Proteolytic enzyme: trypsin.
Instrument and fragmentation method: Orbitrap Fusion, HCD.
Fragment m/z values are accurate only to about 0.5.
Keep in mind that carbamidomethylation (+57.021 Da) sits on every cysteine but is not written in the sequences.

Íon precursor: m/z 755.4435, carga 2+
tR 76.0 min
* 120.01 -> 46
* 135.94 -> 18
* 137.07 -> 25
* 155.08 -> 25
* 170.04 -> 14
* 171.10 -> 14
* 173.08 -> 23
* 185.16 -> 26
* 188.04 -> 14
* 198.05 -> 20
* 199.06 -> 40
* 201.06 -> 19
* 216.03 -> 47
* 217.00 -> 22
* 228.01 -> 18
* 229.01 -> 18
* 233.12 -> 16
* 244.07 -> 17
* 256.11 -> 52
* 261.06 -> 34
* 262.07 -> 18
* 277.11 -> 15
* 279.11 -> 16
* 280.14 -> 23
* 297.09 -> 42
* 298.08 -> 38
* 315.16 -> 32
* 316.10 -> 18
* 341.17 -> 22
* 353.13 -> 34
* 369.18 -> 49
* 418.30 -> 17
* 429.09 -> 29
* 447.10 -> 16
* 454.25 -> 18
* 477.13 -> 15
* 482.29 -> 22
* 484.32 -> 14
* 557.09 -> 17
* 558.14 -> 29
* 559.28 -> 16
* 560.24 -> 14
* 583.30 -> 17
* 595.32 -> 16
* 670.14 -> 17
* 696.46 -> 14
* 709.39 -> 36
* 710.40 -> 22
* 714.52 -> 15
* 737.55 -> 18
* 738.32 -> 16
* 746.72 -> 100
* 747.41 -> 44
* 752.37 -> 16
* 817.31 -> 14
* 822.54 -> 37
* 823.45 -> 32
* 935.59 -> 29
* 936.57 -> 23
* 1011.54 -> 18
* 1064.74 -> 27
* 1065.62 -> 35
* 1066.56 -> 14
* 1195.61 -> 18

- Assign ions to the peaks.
  155.08: y1
256.11: y2
369.18: y3
482.29: y4
595.32: y5
709.39: y6
822.54: y7
935.59: y8
1064.74: y9
1195.61: y10
216.03: b2
315.16: b3
137.07: y1-H2O
198.05: b2-H2O
199.06: b2-NH3
297.09: b3-H2O
429.09: b4-NH3
558.14: b5-NH3
1011.54: b9-NH3
188.04: a2
746.72: p-H2O++
747.41: p-NH3++
710.40: y6 isotope

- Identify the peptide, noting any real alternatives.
  QSVMELINLIITK[Label:13C(6)15N(2)] (0.99)